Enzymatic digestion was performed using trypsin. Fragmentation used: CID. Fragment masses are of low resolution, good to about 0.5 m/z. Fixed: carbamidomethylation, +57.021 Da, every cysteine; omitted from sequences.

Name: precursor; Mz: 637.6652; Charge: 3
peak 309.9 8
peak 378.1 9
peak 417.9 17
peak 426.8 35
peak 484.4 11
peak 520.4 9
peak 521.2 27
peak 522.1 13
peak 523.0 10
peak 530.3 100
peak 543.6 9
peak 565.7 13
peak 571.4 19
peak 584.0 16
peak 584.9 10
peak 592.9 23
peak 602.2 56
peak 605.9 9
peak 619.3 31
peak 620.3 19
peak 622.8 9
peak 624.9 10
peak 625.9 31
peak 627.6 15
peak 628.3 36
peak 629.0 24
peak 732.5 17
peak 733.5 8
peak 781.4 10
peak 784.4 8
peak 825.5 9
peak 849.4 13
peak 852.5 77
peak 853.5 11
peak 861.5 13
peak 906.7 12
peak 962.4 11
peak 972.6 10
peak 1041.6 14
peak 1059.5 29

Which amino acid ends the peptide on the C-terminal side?
That is lysine (K).

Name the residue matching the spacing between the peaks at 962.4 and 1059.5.
They sit 97.1 apart, and that matches proline (P) (residue mass 97.1).

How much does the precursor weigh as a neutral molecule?
It is 1909.974 Da, since (m/z − 1.00728) × 3 gives that value.

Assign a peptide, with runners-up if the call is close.
VNNRPLSAPTEDELIDK [firm, 99%]

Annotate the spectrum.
{"417.9": "b8-H2O++", "426.8": "b8++", "484.4": "b4", "530.3": "y9++", "565.7": "y10++", "732.5": "y6", "733.5": "y6 13C", "781.4": "b7", "825.5": "b15++", "849.4": "y15++", "852.5": "b8", "853.5": "b8 13C", "861.5": "y7", "906.7": "y16++", "962.4": "y8", "1059.5": "y9"}

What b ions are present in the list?
b4, b7, b8 and b15.

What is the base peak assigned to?
m/z 530.3 is assigned as y9++, that is, the last 9 residues (PTEDELIDK), charge 2+.

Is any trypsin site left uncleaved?
None.

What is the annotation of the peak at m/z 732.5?
Peak at m/z 732.5, assigned y6: the last 6 residues (DELIDK), charge 1+.